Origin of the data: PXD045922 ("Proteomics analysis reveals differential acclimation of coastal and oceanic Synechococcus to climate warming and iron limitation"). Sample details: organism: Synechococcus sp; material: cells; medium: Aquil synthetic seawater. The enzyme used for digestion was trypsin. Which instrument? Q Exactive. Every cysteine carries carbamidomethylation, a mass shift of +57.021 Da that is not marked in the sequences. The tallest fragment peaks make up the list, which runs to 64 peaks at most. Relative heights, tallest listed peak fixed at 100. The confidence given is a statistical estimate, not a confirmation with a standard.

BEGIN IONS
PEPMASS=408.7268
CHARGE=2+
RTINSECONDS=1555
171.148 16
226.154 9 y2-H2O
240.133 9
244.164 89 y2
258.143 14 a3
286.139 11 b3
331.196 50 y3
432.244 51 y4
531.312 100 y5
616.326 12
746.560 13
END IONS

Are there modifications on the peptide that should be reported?
No modification to report.

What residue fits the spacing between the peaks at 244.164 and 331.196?
The match is serine (S): gap 87.032, residue mass 87.032.

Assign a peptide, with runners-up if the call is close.
DGIVTSPK (very high)

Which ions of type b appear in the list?
b3.

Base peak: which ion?
Identity of m/z 531.312: y5 - the last 5 residues (VTSPK), charge 1+.

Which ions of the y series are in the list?
y2, y3, y4 and y5.